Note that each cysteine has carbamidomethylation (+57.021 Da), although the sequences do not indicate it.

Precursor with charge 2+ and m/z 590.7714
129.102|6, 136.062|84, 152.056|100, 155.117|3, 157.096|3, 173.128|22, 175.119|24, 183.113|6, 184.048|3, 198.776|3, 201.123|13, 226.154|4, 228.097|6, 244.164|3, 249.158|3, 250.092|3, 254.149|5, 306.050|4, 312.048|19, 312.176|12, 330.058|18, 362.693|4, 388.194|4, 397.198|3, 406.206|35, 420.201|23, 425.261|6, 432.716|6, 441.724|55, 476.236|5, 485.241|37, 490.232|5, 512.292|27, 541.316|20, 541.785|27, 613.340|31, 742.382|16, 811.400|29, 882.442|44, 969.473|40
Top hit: LSAS[+79.9663]ETSLHR
Estimated probability: 0.99
Other contenders: -
PTMs: phosphorylation on S4; Formula: C45H78N15O20P; From protein: Early endosome antigen 1 (EEA1, Q15075); Protein positions: 353-362; Taxon: Homo sapiens; Observed mass: 1179.528 Da
Identified fragments:
441.724  y8-H3PO4++
882.442  y8-H3PO4
969.473  y9-H3PO4
485.241  y9-H3PO4++
406.206  y7-H3PO4++
613.340  y5
811.400  y7-H3PO4
541.785  precursor-H3PO4++
512.292  y4
175.119  y1
173.128  a2
742.382  y6
201.123  b2
312.176  y2
183.113  b2-H2O
425.261  y3
254.149  b3-H2O
362.693  y6-H2O++
244.164  a3

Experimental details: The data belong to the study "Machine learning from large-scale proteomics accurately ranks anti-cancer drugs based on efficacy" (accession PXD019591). The biological source of the sample is Homo sapiens. The sample: material: cancer cell line. The proteins underwent trypsin digestion. Tandem mass spectra were obtained on Q Exactive Plus.